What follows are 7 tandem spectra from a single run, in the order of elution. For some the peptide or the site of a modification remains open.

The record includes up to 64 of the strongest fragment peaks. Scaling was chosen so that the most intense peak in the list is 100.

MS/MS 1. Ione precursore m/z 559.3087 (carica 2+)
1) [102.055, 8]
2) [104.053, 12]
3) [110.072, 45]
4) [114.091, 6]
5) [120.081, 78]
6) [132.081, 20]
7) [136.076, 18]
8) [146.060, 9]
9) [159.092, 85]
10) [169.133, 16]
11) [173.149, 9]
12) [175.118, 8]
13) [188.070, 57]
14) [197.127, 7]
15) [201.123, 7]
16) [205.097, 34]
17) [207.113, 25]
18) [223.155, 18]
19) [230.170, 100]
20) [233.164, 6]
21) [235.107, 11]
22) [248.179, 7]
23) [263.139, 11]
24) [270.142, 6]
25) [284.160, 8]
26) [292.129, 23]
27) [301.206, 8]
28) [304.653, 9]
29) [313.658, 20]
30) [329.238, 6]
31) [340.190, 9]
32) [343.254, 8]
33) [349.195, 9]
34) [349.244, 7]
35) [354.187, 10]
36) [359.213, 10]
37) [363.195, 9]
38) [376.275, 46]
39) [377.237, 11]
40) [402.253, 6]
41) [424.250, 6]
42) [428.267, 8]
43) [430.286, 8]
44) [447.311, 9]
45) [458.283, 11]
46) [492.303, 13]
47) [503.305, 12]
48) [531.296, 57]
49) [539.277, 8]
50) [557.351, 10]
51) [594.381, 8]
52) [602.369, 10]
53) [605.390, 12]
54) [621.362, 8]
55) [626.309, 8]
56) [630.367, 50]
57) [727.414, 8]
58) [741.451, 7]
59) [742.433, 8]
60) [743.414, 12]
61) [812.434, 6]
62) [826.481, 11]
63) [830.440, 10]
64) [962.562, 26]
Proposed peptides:
#1 [TMT6plex]-ATEVPVSW 99%
Formula: C49[13C]4H81N10[15N]O15
Theoretical neutral mass: 1116.6018 Da
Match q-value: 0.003
Neutral mass: 1116.603 Da
Stretches of unproven order: none
Explained peaks:
1) [102.055, 8] immonium E
2) [104.053, 12] ?
3) [110.072, 45] ?
4) [114.091, 6] ?
5) [120.081, 78] ?
6) [132.081, 20] ?
7) [136.076, 18] ?
8) [146.060, 9] ?
9) [159.092, 85] immonium W
10) [169.133, 16] ?
11) [173.149, 9] ?
12) [175.118, 8] ?
13) [188.070, 57] ?
14) [197.127, 7] ?
15) [201.123, 7] ?
16) [205.097, 34] y1
17) [207.113, 25] ?
18) [223.155, 18] ?
19) [230.170, 100] cleaved tag
20) [233.164, 6] ?
21) [235.107, 11] ?
22) [248.179, 7] ?
23) [263.139, 11] ?
24) [270.142, 6] ?
25) [284.160, 8] int(PVS)
26) [292.129, 23] y2
27) [301.206, 8] b1
28) [304.653, 9] ?
29) [313.658, 20] ?
30) [329.238, 6] ?
31) [340.190, 9] ?
32) [343.254, 8] ?
33) [349.195, 9] ?
34) [349.244, 7] ?
35) [354.187, 10] ?
36) [359.213, 10] ?
37) [363.195, 9] ?
38) [376.275, 46] ?
39) [377.237, 11] ?
40) [402.253, 6] b2
41) [424.250, 6] ?
42) [428.267, 8] ?
43) [430.286, 8] ?
44) [447.311, 9] ?
45) [458.283, 11] ?
46) [492.303, 13] ?
47) [503.305, 12] a3
48) [531.296, 57] b3
49) [539.277, 8] ?
50) [557.351, 10] ?
51) [594.381, 8] ?
52) [602.369, 10] a4
53) [605.390, 12] ?
54) [621.362, 8] ?
55) [626.309, 8] ?
56) [630.367, 50] b4
57) [727.414, 8] b5
58) [741.451, 7] ?
59) [742.433, 8] ?
60) [743.414, 12] ?
61) [812.434, 6] ?
62) [826.481, 11] b6
63) [830.440, 10] ?
64) [962.562, 26] ?

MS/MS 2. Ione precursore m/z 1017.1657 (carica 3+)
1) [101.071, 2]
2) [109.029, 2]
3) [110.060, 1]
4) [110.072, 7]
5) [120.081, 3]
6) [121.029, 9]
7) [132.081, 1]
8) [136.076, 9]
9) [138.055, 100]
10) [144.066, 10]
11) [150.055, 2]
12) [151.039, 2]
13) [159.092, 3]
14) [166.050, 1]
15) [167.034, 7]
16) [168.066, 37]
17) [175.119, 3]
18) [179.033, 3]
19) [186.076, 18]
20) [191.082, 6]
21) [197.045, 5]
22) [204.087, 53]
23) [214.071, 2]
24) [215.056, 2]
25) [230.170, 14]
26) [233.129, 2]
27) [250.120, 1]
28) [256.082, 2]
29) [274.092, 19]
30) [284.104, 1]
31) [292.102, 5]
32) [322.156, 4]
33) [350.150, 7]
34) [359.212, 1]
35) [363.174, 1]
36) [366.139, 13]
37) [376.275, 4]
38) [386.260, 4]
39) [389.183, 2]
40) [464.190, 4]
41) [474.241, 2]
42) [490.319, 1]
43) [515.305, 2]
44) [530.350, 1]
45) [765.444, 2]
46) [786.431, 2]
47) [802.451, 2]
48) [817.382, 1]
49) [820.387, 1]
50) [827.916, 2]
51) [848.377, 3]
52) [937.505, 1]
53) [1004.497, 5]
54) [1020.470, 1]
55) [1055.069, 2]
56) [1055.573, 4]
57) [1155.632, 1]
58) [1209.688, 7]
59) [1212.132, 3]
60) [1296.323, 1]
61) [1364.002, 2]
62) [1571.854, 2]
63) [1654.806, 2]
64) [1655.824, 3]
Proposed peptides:
#1 YWNYPYQSFQTPQHPSFLFQNK[TMT6plex] 90%
Formula: C144[13C]4H198N33[15N]O37
Theoretical neutral mass: 3048.4762 Da
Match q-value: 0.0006
Neutral mass: 3048.475 Da
Stretches of unproven order: Y1-W2, P5-T11, P12-H14, P15-L18, F19-Q20
Explained peaks:
1) [101.071, 2] immonium Q
2) [109.029, 2] ?
3) [110.060, 1] ?
4) [110.072, 7] immonium H
5) [120.081, 3] immonium F
6) [121.029, 9] ?
7) [132.081, 1] ?
8) [136.076, 9] immonium Y
9) [138.055, 100] ?
10) [144.066, 10] ?
11) [150.055, 2] ?
12) [151.039, 2] ?
13) [159.092, 3] immonium W
14) [166.050, 1] ?
15) [167.034, 7] ?
16) [168.066, 37] ?
17) [175.119, 3] ?
18) [179.033, 3] ?
19) [186.076, 18] ?
20) [191.082, 6] ?
21) [197.045, 5] ?
22) [204.087, 53] ?
23) [214.071, 2] ?
24) [215.056, 2] ?
25) [230.170, 14] cleaved tag
26) [233.129, 2] ?
27) [250.120, 1] ?
28) [256.082, 2] ?
29) [274.092, 19] ?
30) [284.104, 1] ?
31) [292.102, 5] ?
32) [322.156, 4] a2
33) [350.150, 7] b2
34) [359.212, 1] ?
35) [363.174, 1] ?
36) [366.139, 13] ?
37) [376.275, 4] y1
38) [386.260, 4] ?
39) [389.183, 2] ?
40) [464.190, 4] b3
41) [474.241, 2] ?
42) [490.319, 1] y2
43) [515.305, 2] ?
44) [530.350, 1] ?
45) [765.444, 2] y4
46) [786.431, 2] y11 2+
47) [802.451, 2] ?
48) [817.382, 1] ?
49) [820.387, 1] ?
50) [827.916, 2] ?
51) [848.377, 3] ?
52) [937.505, 1] ?
53) [1004.497, 5] ?
54) [1020.470, 1] ?
55) [1055.069, 2] ?
56) [1055.573, 4] ?
57) [1155.632, 1] ?
58) [1209.688, 7] y8
59) [1212.132, 3] y18 2+
60) [1296.323, 1] ?
61) [1364.002, 2] ?
62) [1571.854, 2] y11
63) [1654.806, 2] ?
64) [1655.824, 3] ?

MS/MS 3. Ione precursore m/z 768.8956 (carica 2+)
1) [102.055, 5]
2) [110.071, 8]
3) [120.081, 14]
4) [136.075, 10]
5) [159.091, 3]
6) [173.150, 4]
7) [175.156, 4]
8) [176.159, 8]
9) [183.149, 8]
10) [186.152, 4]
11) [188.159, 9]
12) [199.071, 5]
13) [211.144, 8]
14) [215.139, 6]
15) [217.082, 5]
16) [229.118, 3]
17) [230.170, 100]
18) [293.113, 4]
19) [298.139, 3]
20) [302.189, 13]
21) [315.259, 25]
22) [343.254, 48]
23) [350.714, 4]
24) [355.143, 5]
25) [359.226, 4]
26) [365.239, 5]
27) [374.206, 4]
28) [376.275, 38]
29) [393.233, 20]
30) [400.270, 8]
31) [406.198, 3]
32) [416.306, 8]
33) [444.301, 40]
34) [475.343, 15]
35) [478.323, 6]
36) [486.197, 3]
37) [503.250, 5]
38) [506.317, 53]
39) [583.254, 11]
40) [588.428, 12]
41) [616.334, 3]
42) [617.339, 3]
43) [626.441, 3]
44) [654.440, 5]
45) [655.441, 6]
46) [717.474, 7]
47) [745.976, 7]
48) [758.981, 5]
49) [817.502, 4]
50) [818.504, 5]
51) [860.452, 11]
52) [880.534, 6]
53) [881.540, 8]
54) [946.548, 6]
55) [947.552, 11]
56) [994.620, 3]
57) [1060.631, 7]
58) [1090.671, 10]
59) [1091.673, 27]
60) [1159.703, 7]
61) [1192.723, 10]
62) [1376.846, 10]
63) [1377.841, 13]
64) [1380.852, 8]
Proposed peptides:
#1 [TMT6plex]-YIPPC[Carbamidomethyl]LDSELT 35%
Neutral mass: 1535.777 Da
Explained peaks:
1) [102.055, 5] y1-H2O
2) [110.071, 8] ?
3) [120.081, 14] ?
4) [136.075, 10] immonium Y
5) [159.091, 3] ?
6) [173.150, 4] ?
7) [175.156, 4] ?
8) [176.159, 8] ?
9) [183.149, 8] ?
10) [186.152, 4] ?
11) [188.159, 9] ?
12) [199.071, 5] ?
13) [211.144, 8] ?
14) [215.139, 6] y2-H2O
15) [217.082, 5] ?
16) [229.118, 3] ?
17) [230.170, 100] cleaved tag
18) [293.113, 4] ?
19) [298.139, 3] ?
20) [302.189, 13] ?
21) [315.259, 25] ?
22) [343.254, 48] ?
23) [350.714, 4] ?
24) [355.143, 5] ?
25) [359.226, 4] ?
26) [365.239, 5] a1
27) [374.206, 4] ?
28) [376.275, 38] ?
29) [393.233, 20] b1
30) [400.270, 8] ?
31) [406.198, 3] ?
32) [416.306, 8] ?
33) [444.301, 40] ?
34) [475.343, 15] ?
35) [478.323, 6] a2
36) [486.197, 3] ?
37) [503.250, 5] ?
38) [506.317, 53] b2
39) [583.254, 11] ?
40) [588.428, 12] ?
41) [616.334, 3] ?
42) [617.339, 3] ?
43) [626.441, 3] ?
44) [654.440, 5] ?
45) [655.441, 6] ?
46) [717.474, 7] ?
47) [745.976, 7] ?
48) [758.981, 5] ?
49) [817.502, 4] ?
50) [818.504, 5] ?
51) [860.452, 11] b5
52) [880.534, 6] ?
53) [881.540, 8] ?
54) [946.548, 6] ?
55) [947.552, 11] ?
56) [994.620, 3] ?
57) [1060.631, 7] ?
58) [1090.671, 10] ?
59) [1091.673, 27] ?
60) [1159.703, 7] ?
61) [1192.723, 10] ?
62) [1376.846, 10] ?
63) [1377.841, 13] ?
64) [1380.852, 8] ?

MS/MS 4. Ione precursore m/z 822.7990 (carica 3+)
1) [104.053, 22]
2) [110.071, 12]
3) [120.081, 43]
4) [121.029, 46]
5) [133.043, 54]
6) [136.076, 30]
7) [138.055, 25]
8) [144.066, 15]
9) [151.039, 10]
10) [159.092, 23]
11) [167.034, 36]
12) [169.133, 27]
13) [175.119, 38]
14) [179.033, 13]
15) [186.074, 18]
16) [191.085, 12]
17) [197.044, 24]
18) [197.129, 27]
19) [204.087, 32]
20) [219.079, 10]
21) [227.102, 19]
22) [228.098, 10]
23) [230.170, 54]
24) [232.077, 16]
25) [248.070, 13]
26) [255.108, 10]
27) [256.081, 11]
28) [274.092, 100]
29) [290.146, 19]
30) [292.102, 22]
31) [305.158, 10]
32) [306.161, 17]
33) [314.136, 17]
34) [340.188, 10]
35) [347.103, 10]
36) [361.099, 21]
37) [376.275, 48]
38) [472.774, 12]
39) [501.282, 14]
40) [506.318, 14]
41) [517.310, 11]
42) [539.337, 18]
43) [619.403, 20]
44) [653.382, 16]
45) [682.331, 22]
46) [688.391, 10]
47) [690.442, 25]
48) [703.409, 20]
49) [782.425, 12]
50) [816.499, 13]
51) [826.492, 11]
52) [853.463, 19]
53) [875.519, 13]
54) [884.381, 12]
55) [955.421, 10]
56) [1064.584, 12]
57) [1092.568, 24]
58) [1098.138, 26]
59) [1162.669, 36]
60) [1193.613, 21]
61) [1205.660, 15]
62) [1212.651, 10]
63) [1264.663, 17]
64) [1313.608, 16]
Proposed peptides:
#1 [TMT6plex]-IYIAGQC[Carbamidomethyl]GLVPVLAENYK[TMT6plex] 99%
Formula: C108[13C]8H186N24[15N]2O30S
Theoretical neutral mass: 2465.3758 Da
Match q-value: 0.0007
Neutral mass: 2465.375 Da
Stretches of unproven order: I1-Y2, G5-Q6, C7-G8, P11-L13
Explained peaks:
1) [104.053, 22] ?
2) [110.071, 12] ?
3) [120.081, 43] ?
4) [121.029, 46] ?
5) [133.043, 54] immonium C(cam)
6) [136.076, 30] immonium Y
7) [138.055, 25] ?
8) [144.066, 15] ?
9) [151.039, 10] ?
10) [159.092, 23] ?
11) [167.034, 36] ?
12) [169.133, 27] ?
13) [175.119, 38] ?
14) [179.033, 13] ?
15) [186.074, 18] ?
16) [191.085, 12] ?
17) [197.044, 24] ?
18) [197.129, 27] ?
19) [204.087, 32] ?
20) [219.079, 10] ?
21) [227.102, 19] ?
22) [228.098, 10] ?
23) [230.170, 54] cleaved tag
24) [232.077, 16] ?
25) [248.070, 13] ?
26) [255.108, 10] ?
27) [256.081, 11] ?
28) [274.092, 100] ?
29) [290.146, 19] ?
30) [292.102, 22] ?
31) [305.158, 10] ?
32) [306.161, 17] ?
33) [314.136, 17] ?
34) [340.188, 10] ?
35) [347.103, 10] ?
36) [361.099, 21] ?
37) [376.275, 48] y1
38) [472.774, 12] ?
39) [501.282, 14] ?
40) [506.318, 14] b2
41) [517.310, 11] ?
42) [539.337, 18] y2
43) [619.403, 20] b3
44) [653.382, 16] y3
45) [682.331, 22] ?
46) [688.391, 10] ?
47) [690.442, 25] b4
48) [703.409, 20] ?
49) [782.425, 12] y4
50) [816.499, 13] ?
51) [826.492, 11] ?
52) [853.463, 19] y5
53) [875.519, 13] b6
54) [884.381, 12] ?
55) [955.421, 10] ?
56) [1064.584, 12] a8
57) [1092.568, 24] b8
58) [1098.138, 26] ?
59) [1162.669, 36] y8
60) [1193.613, 21] ?
61) [1205.660, 15] b9
62) [1212.651, 10] ?
63) [1264.663, 17] ?
64) [1313.608, 16] ?

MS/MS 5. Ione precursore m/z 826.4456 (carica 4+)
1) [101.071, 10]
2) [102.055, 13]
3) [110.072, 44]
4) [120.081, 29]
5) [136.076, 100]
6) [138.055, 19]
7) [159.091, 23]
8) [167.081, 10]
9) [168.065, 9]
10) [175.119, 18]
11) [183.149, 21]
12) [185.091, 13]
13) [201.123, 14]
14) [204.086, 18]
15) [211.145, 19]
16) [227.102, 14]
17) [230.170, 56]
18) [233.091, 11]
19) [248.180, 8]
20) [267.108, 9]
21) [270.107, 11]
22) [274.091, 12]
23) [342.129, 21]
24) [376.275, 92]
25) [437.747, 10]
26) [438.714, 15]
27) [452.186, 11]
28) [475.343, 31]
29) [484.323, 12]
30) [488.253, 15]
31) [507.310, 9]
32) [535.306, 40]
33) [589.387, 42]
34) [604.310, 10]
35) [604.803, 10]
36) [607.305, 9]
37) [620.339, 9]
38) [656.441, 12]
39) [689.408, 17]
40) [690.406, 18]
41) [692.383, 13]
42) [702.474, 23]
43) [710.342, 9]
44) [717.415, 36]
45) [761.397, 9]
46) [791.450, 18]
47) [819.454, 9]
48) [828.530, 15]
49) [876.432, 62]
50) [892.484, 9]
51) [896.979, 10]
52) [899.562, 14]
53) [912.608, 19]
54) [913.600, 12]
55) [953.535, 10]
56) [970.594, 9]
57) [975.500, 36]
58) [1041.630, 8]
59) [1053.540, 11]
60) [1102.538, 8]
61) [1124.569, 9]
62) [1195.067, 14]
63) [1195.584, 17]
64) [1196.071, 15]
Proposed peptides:
#1 [TMT6plex]-TGFPEDVYSAVLSQDVHEGQPLLNVK[TMT6plex] picked at isotope +2 90%
Formula: C143[13C]8H236N34[15N]2O46
Theoretical neutral mass: 3299.7444 Da
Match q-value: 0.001
Neutral mass: 3301.753 Da (M+2 peak)
Stretches of unproven order: T1-F3, P4-E5, Y8-V11, S13-E18, G19-Q20, P21-L22
Explained peaks:
1) [101.071, 10] immonium Q
2) [102.055, 13] immonium E
3) [110.072, 44] immonium H
4) [120.081, 29] immonium F
5) [136.076, 100] immonium Y
6) [138.055, 19] ?
7) [159.091, 23] ?
8) [167.081, 10] ?
9) [168.065, 9] ?
10) [175.119, 18] ?
11) [183.149, 21] int(PL-CO)
12) [185.091, 13] ?
13) [201.123, 14] int(LS)
14) [204.086, 18] ?
15) [211.145, 19] int(PL)
16) [227.102, 14] int(PE)
17) [230.170, 56] cleaved tag
18) [233.091, 11] ?
19) [248.180, 8] ?
20) [267.108, 9] int(HE)
21) [270.107, 11] ?
22) [274.091, 12] ?
23) [342.129, 21] int(PED)
24) [376.275, 92] y1
25) [437.747, 10] ?
26) [438.714, 15] ?
27) [452.186, 11] int(HEGQ)
28) [475.343, 31] y2
29) [484.323, 12] ?
30) [488.253, 15] ?
31) [507.310, 9] a3
32) [535.306, 40] b3
33) [589.387, 42] y3
34) [604.310, 10] ?
35) [604.803, 10] ?
36) [607.305, 9] ?
37) [620.339, 9] ?
38) [656.441, 12] ?
39) [689.408, 17] ?
40) [690.406, 18] ?
41) [692.383, 13] ?
42) [702.474, 23] y4
43) [710.342, 9] ?
44) [717.415, 36] ?
45) [761.397, 9] b5
46) [791.450, 18] ?
47) [819.454, 9] ?
48) [828.530, 15] ?
49) [876.432, 62] b6
50) [892.484, 9] ?
51) [896.979, 10] y14 2+
52) [899.562, 14] ?
53) [912.608, 19] y6
54) [913.600, 12] ?
55) [953.535, 10] y15 2+
56) [970.594, 9] ?
57) [975.500, 36] b7
58) [1041.630, 8] ?
59) [1053.540, 11] ?
60) [1102.538, 8] b18 2+
61) [1124.569, 9] ?
62) [1195.067, 14] b20 2+
63) [1195.584, 17] ?
64) [1196.071, 15] ?

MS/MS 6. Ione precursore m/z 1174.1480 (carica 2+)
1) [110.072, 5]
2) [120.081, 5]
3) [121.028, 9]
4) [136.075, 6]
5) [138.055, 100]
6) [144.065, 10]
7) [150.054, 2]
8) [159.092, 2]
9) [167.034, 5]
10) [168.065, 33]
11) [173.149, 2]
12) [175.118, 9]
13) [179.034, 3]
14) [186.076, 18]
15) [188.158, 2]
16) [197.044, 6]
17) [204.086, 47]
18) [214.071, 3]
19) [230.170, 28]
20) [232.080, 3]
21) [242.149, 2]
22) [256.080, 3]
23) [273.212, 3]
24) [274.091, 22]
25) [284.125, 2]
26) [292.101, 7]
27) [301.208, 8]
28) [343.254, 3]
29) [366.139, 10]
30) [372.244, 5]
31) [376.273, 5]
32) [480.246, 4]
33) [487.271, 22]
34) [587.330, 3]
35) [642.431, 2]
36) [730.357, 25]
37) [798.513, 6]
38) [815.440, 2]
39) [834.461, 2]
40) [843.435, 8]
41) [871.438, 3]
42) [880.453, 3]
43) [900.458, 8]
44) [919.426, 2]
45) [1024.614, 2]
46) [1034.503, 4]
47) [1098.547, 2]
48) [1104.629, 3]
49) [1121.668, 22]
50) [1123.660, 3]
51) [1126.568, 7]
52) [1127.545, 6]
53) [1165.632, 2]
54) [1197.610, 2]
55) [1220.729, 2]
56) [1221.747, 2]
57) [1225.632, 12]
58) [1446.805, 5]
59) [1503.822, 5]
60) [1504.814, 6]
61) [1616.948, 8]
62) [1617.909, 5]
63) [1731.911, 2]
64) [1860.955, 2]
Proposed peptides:
#1 [TMT6plex]-AADQDLGPEVPPEGVLGALLR picked at isotope +1 99%
Formula: C101[13C]4H173N26[15N]O33
Theoretical neutral mass: 2345.2794 Da
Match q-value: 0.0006
Neutral mass: 2346.281 Da (M+1 peak)
Stretches of unproven order: Q4-D5, P8-E9, P12-E13, G14-V15, L16-L20
Explained peaks:
1) [110.072, 5] ?
2) [120.081, 5] ?
3) [121.028, 9] ?
4) [136.075, 6] ?
5) [138.055, 100] ?
6) [144.065, 10] ?
7) [150.054, 2] ?
8) [159.092, 2] ?
9) [167.034, 5] ?
10) [168.065, 33] ?
11) [173.149, 2] ?
12) [175.118, 9] y1
13) [179.034, 3] ?
14) [186.076, 18] ?
15) [188.158, 2] ?
16) [197.044, 6] ?
17) [204.086, 47] ?
18) [214.071, 3] ?
19) [230.170, 28] cleaved tag
20) [232.080, 3] ?
21) [242.149, 2] int(LGA)
22) [256.080, 3] ?
23) [273.212, 3] a1
24) [274.091, 22] ?
25) [284.125, 2] int(GPE)
26) [292.101, 7] ?
27) [301.208, 8] b1
28) [343.254, 3] ?
29) [366.139, 10] ?
30) [372.244, 5] b2
31) [376.273, 5] ?
32) [480.246, 4] int(PPEGV)
33) [487.271, 22] b3
34) [587.330, 3] ?
35) [642.431, 2] y6
36) [730.357, 25] b5
37) [798.513, 6] y8
38) [815.440, 2] a6
39) [834.461, 2] ?
40) [843.435, 8] b6
41) [871.438, 3] ?
42) [880.453, 3] ?
43) [900.458, 8] b7
44) [919.426, 2] ?
45) [1024.614, 2] y10
46) [1034.503, 4] ?
47) [1098.547, 2] ?
48) [1104.629, 3] y11-NH3
49) [1121.668, 22] y11
50) [1123.660, 3] ?
51) [1126.568, 7] b9
52) [1127.545, 6] ?
53) [1165.632, 2] ?
54) [1197.610, 2] ?
55) [1220.729, 2] y12
56) [1221.747, 2] ?
57) [1225.632, 12] b10
58) [1446.805, 5] y14
59) [1503.822, 5] ?
60) [1504.814, 6] ?
61) [1616.948, 8] y16
62) [1617.909, 5] ?
63) [1731.911, 2] ?
64) [1860.955, 2] ?

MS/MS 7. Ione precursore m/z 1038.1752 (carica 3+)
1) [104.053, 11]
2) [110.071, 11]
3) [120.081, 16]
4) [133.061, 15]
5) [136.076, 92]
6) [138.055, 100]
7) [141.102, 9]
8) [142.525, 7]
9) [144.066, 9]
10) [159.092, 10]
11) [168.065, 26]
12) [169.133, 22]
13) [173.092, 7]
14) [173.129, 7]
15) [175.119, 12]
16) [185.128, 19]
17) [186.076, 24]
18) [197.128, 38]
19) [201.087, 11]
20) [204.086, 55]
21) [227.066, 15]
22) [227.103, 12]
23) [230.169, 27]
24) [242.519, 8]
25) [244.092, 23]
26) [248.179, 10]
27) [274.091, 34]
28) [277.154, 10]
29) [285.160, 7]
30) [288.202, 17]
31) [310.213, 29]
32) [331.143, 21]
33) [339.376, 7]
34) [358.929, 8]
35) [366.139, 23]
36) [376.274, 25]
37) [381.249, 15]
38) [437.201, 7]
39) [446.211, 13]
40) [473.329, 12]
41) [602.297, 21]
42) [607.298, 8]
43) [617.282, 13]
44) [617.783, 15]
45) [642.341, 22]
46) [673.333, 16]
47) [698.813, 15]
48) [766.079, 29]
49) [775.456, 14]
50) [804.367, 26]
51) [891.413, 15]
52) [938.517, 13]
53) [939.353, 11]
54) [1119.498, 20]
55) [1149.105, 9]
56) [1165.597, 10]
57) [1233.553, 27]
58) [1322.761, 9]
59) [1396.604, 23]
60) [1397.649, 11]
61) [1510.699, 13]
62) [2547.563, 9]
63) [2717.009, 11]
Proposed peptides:
#1 [TMT6plex]-GEADAMSLDGGYIYIAGQC[Carbamidomethyl]GLVPVLAEN 90%
Formula: C133[13C]4H215N32[15N]O45S2
Theoretical neutral mass: 3111.5096 Da
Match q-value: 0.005
Neutral mass: 3111.504 Da
Stretches of unproven order: G1-D4, L8-D9, I13-V22, P23-E27
Explained peaks:
1) [104.053, 11] immonium M
2) [110.071, 11] ?
3) [120.081, 16] ?
4) [133.061, 15] y1
5) [136.076, 92] immonium Y
6) [138.055, 100] ?
7) [141.102, 9] ?
8) [142.525, 7] ?
9) [144.066, 9] ?
10) [159.092, 10] ?
11) [168.065, 26] ?
12) [169.133, 22] ?
13) [173.092, 7] ?
14) [173.129, 7] ?
15) [175.119, 12] ?
16) [185.128, 19] ?
17) [186.076, 24] ?
18) [197.128, 38] ?
19) [201.087, 11] ?
20) [204.086, 55] ?
21) [227.066, 15] ?
22) [227.103, 12] ?
23) [230.169, 27] cleaved tag
24) [242.519, 8] ?
25) [244.092, 23] y2-H2O
26) [248.179, 10] ?
27) [274.091, 34] ?
28) [277.154, 10] ?
29) [285.160, 7] ?
30) [288.202, 17] ?
31) [310.213, 29] int(LVP)
32) [331.143, 21] int(C[Carbamidomethyl]GL)
33) [339.376, 7] ?
34) [358.929, 8] ?
35) [366.139, 23] ?
36) [376.274, 25] ?
37) [381.249, 15] int(PVLA)
38) [437.201, 7] ?
39) [446.211, 13] ?
40) [473.329, 12] ?
41) [602.297, 21] b4
42) [607.298, 8] ?
43) [617.282, 13] ?
44) [617.783, 15] ?
45) [642.341, 22] y6
46) [673.333, 16] b5
47) [698.813, 15] ?
48) [766.079, 29] ?
49) [775.456, 14] ?
50) [804.367, 26] b6
51) [891.413, 15] b7
52) [938.517, 13] ?
53) [939.353, 11] ?
54) [1119.498, 20] b9
55) [1149.105, 9] ?
56) [1165.597, 10] ?
57) [1233.553, 27] b11
58) [1322.761, 9] ?
59) [1396.604, 23] b12
60) [1397.649, 11] ?
61) [1510.699, 13] ?
62) [2547.563, 9] ?
63) [2717.009, 11] ?

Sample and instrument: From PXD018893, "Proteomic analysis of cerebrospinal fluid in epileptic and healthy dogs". The sample was obtained from Canis lupus familiaris. Experimental condition: material: cerebrospinal fluid. Protein cleavage by trypsin. Run on Q Exactive Plus.